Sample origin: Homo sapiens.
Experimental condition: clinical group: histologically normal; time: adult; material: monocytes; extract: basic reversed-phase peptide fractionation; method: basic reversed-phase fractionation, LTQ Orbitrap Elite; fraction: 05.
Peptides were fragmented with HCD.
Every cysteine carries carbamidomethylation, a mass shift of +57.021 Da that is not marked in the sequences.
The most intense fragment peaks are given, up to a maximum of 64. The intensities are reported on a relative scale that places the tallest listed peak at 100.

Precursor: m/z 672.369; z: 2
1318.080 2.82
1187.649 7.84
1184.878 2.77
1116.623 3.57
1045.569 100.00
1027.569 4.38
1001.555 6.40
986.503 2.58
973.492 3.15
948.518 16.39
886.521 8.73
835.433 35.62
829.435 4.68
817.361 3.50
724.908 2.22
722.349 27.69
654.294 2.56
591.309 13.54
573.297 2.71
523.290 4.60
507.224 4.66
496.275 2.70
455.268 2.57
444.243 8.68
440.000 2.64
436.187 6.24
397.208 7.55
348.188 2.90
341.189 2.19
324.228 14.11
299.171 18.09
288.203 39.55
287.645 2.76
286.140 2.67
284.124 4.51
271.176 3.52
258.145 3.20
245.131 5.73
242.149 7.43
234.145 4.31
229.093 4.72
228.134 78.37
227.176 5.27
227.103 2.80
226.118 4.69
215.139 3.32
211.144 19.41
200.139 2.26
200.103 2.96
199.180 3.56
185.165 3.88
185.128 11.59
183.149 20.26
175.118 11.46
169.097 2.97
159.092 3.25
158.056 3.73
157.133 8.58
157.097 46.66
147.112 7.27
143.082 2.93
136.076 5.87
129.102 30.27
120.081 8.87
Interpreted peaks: {"y1": 175.118, "y2": 288.203, "y5": 591.309, "y6": 722.349, "y7": 835.433, "y8": 948.518, "y9": 1045.569, "y9++": 523.290, "y11": 1187.649, "b1": 157.097, "b2": 228.134, "b3": 299.171, "y5-H2O": 573.297, "a1": 129.102, "a2": 200.139, "a3": 271.176, "internal-AA": 143.082, "internal-AP": 169.097, "internal-PL-CO": 183.149, "internal-LL-CO": 199.180, "internal-PL": 211.144, "internal-LL": 227.176, "internal-LM": 245.131, "internal-PLL": 324.228, "internal-PLLM": 455.268}
Call: (carb)-LAAPLLMSTDLR
Reliability: high
Other candidates: none
Calculated monoisotopic mass: 1342.7279 Da
Share of listed intensity explained: 74%
Protein: Alpha-N-acetylgalactosaminidase (NAGA, P17050)
Position in protein: 276-287